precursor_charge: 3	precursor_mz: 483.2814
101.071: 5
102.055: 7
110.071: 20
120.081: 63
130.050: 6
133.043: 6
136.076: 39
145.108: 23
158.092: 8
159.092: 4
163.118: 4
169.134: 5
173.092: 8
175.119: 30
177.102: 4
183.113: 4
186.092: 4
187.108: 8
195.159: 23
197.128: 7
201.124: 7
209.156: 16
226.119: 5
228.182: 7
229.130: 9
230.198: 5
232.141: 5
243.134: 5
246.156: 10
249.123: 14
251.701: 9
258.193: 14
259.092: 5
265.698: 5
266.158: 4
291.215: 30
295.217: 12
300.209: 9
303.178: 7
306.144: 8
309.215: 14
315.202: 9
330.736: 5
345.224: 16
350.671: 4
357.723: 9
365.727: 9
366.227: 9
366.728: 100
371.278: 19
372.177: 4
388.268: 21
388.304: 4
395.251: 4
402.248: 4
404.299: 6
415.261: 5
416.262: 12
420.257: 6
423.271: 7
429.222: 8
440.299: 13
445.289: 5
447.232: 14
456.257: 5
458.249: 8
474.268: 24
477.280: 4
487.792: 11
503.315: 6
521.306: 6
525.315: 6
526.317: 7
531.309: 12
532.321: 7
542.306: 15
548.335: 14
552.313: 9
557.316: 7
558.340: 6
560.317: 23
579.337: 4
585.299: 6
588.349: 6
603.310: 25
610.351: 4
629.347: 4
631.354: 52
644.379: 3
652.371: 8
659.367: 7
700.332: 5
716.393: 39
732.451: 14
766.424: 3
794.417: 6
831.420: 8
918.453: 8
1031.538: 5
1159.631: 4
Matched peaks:
y1 +R 175.12
y2 +A 246.16
y3 +V 345.22
y4 +E 474.27
y5 +E 603.31
y6 +L 716.39
y7 +D 831.42
y8 +S 918.45
y9 +L 1031.54
b1 2+ +[iTRAQ4plex]-K[iTRAQ4plex] 209.16
b2 2+ +L 265.70
b3 2+ +S 309.22
b4 +D 732.45
b4 2+ 366.73
b5 2+ +L 423.27
b6 2+ +E 487.79
b7 2+ +E 552.31
y1-NH3 158.09
y2-NH3 229.13
y4-H2O 456.26
y5-H2O 585.30
b3-H2O 2+ 300.21
b4-H2O 2+ 357.72
prec-H2O 3+ 477.28
int. LEE 372.18
E immonium 102.06
tag ion 145.11
Putative peptide: [iTRAQ4plex]-K[iTRAQ4plex]LSDLEEVAR, probability 0.99
Modifications: an iTRAQ 4-plex tag on the N-terminus and an iTRAQ 4-plex tag on K1
Calculated monoisotopic mass: 1446.8286 Da
Precursor error: -4.3 ppm
Species: Mus musculus
Observed mass: 1446.822 Da
Order taken from the database: none

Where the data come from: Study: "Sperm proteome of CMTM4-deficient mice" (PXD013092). Sample origin: Mus musculus. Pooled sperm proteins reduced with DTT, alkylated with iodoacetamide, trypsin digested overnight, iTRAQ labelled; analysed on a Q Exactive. Conditions of this sample: material: sperm; itraq mix: Cmtm4 knockout and wild type. Enzymatic digestion was performed using trypsin. Recorded on Q Exactive.